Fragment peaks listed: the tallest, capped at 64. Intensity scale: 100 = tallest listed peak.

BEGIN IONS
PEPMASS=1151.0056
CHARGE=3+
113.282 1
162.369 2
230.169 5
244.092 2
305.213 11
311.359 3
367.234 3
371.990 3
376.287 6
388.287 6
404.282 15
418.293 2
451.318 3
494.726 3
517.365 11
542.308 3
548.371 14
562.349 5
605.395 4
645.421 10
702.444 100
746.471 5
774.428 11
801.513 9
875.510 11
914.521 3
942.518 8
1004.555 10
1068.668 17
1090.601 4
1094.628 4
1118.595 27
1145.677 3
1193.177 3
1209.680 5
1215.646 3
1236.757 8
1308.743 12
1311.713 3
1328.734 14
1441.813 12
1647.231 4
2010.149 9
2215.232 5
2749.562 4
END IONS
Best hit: (+304.21)-VLQTEENPLLPDEK(+304.21)PAPGLVPGPK(+304.21)
Estimated confidence: 99%
Modified residues: a TMTpro tag on the N-terminus, a TMTpro tag on K14 and a TMTpro tag on K24
Calculated mass: 3449.9955 Da
Precursor mass error: -0.2 ppm
Matched intensity: 83%
Order not shown by the fragments: P11-K14, P15-A16, P17-L19
Identified fragments: 244.09: EN internal, 305.21: intact tag, 367.23: PGLV internal, 376.29: a1, 404.28: b1, 451.32: y1, 517.37: b2, 548.37: y2, 562.35: EK(+304.21) internal, 605.40: y3, 645.42: b3, 702.44: y4, 746.47: b4, 774.43: PDEK(+304.21) internal, 801.51: y5, 875.51: b5, 942.52: PDEK(+304.21)PA internal, 1004.56: b6, 1068.67: y8, 1090.60: a7, 1118.60: b7, 1215.65: b8, 1236.76: y10, 1311.71: b9-NH3, 1328.73: b9, 1441.81: b10, 2215.23: b14, 2749.56: b20

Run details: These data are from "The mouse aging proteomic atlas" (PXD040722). The specimen is from Mus musculus. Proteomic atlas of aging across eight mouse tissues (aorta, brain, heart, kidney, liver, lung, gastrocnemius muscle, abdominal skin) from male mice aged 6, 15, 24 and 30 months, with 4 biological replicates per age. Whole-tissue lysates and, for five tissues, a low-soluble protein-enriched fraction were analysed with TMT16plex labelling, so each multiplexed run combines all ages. Sample details: strain: C57BL/6J; genotype: wild type; mixed in run: ages 6, 15, 24 and 30 months. Cleavage enzyme: trypsin. The measurements were made on Orbitrap Fusion Lumos.